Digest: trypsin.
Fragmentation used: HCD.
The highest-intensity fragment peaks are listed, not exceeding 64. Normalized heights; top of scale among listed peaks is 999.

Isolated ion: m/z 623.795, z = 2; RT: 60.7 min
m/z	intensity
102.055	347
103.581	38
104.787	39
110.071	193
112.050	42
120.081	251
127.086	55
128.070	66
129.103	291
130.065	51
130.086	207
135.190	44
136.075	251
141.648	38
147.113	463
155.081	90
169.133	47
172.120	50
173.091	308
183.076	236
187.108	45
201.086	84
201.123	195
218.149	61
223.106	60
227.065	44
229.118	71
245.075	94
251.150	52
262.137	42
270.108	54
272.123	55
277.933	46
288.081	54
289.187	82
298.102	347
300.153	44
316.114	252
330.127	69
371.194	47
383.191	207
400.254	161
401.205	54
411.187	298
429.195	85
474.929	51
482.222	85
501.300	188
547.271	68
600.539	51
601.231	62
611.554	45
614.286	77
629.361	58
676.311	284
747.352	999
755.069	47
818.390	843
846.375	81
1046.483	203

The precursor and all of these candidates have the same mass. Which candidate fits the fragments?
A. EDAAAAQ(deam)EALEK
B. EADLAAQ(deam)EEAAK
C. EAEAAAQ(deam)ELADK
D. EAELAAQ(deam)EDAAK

Pick B, EADLAAQ(deam)EEAAK. Matched b and y ions: 3 for A, 10 for B, 5 for C and 6 for D.

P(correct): 0.99
Fragment matches: 102.055 (a1), 129.103 (y1-H2O), 130.086 (y1-NH3), 147.113 (y1), 173.091 (a2), 183.076 (b2-H2O), 201.086 (b2), 201.123 (y2-NH3), 218.149 (y2), 229.118 (int. DL), 272.123 (int. AAQ(deam)), 289.187 (y3), 298.102 (b3-H2O), 300.153 (int. ADL), 316.114 (b3), 330.127 (int. AQ(deam)E), 371.194 (int. ADLA), 401.205 (y4-NH3), 411.187 (b4-H2O), 429.195 (b4), 482.222 (b5-H2O), 547.271 (y5), 676.311 (y6), 747.352 (y7), 818.390 (y8)